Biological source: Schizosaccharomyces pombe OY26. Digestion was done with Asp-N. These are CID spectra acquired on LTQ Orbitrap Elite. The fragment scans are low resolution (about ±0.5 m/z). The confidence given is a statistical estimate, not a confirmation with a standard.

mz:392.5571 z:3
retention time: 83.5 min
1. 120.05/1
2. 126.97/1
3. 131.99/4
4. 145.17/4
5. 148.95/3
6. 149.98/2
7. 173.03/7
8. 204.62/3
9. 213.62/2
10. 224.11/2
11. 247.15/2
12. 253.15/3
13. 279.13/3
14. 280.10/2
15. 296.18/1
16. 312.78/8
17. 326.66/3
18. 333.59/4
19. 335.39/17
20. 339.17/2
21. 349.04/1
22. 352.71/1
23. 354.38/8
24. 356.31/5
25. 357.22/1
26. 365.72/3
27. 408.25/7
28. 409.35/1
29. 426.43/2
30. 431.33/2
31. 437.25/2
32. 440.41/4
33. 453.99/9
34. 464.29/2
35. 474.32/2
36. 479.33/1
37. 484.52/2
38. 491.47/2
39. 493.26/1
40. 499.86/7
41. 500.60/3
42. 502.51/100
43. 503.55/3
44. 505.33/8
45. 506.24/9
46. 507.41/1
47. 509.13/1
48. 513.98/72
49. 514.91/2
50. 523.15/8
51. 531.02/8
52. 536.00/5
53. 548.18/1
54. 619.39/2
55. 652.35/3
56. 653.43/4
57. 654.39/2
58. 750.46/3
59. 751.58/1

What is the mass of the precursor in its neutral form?
1174.649 Da. Working: subtract the proton mass 1.00728 from the m/z, then multiply by 3.

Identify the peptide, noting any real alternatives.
{"DGPRPFKVFL": "very high, 99%"}

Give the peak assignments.
131.99 y(1) +L
279.13 y(2) +F
506.24 y(4) +KV
653.43 y(5) +F
750.46 y(6) +P
453.99 y(7) 2+ +R
502.51 y(8) 2+ +P
173.03 b(2) +DG
523.15 b(5) +PRP
505.33 b(5)-H2O
652.35 b(6)-H2O
513.98 b(9)-H2O 2+
335.39 y(8) 3+ or b(6) 2+
507.41 y(4) M+1
654.39 y(5) M+1
751.58 y(6) M+1

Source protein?
Large ribosomal subunit protein uL18A (rpl501, P52822), residues 137 to 146 (other genes whose proteins hold it: 1).

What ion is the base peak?
The peak at m/z 502.51 is assigned to y(8) 2+, which represents the last 8 residues (PRPFKVFL), charge 2+.